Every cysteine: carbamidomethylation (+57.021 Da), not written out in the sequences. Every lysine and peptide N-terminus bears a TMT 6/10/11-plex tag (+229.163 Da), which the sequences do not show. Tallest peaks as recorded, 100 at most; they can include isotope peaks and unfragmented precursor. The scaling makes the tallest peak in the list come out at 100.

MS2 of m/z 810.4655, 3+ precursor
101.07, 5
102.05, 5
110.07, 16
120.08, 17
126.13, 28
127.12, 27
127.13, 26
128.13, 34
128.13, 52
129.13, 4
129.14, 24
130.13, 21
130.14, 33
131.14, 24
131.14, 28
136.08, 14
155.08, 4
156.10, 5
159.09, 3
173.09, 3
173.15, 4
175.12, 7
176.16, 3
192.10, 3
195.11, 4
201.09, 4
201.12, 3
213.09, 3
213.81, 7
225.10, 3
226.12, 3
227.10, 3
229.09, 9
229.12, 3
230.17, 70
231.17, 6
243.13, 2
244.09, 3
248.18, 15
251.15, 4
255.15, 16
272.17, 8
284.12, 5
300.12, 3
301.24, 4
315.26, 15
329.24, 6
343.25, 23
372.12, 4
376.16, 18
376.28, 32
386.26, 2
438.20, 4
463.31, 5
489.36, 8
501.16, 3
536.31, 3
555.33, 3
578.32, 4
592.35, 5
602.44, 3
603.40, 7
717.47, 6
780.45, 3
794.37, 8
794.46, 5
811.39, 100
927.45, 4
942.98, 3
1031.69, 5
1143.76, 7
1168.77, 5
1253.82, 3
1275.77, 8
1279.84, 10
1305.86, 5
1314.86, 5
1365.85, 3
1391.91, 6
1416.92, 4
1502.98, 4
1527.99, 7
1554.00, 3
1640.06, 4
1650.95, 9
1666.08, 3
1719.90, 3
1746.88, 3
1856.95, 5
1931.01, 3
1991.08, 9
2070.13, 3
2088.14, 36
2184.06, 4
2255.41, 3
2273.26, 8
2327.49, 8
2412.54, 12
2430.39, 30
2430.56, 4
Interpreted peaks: 376.28 -> y(1), 489.36 -> y(2), 603.40 -> y(3), 343.25 -> b(1), 780.45 -> b(5), 2070.13 -> y(16)-NH3, 315.26 -> a(1), 101.07 -> Imm-Q, 120.08 -> Imm-F, 230.17 -> tag ion, 126.13 -> reporter, 127.12 -> reporter, 127.13 -> reporter, 128.13 -> reporter, 128.13 -> reporter, 129.13 -> reporter, 129.14 -> reporter, 130.13 -> reporter, 130.14 -> reporter, 131.14 -> reporter, 131.14 -> reporter, 231.17 -> tag ion 13C
Candidates: {"LPPQDFLDRLSSLDNLK": "90%"}
Mods: only the fixed ones
Calculated mass: 2428.3732 Da
Intensity explained: 46%
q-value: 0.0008
From protein: Cytoskeleton-associated protein 4 (CKAP4, Q07065)
Position in protein: 524-540
Taxon: Homo sapiens
Precursor neutral mass: 2428.375 Da
Residues whose order the peaks leave open: P2-D5, F6-D14

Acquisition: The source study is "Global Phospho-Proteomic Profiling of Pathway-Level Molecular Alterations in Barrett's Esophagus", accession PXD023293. The origin of the sample is Homo sapiens. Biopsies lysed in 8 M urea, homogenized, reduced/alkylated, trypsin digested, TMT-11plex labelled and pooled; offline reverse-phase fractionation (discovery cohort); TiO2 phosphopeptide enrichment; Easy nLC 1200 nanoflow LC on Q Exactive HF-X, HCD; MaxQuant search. Conditions of this sample: material: esophageal biopsy; multiplexed: Barrett's esophagus, paired adjacent normal and non-Barrett's control biopsies. Digestion of the proteins employed trypsin. Acquisition was done on Q Exactive HF-X. Where isotope peaks gave a fragment's charge, it was converted to its singly charged m/z.